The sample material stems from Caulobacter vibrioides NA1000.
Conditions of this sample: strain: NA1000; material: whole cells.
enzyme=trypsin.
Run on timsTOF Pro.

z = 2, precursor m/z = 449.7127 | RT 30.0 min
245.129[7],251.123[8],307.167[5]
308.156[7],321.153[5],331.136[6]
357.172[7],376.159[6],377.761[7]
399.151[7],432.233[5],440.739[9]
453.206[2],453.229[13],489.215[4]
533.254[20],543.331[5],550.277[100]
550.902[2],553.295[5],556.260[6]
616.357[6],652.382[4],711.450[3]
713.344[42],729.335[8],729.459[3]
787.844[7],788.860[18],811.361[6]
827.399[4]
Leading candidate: ANYPFMR - fairly high
Modified residues: none | Elemental formula: C41H59N11O10S | Theoretical neutral mass: 897.4167 Da | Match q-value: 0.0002 | Order taken from the database: F5-R7
Fragment assignments:
550.277	y4
713.344	y5
533.254	y4-NH3
453.229	y3
245.129	int. PF
357.172	y5++
331.136	b3-H2O
321.153	a3
827.399	y6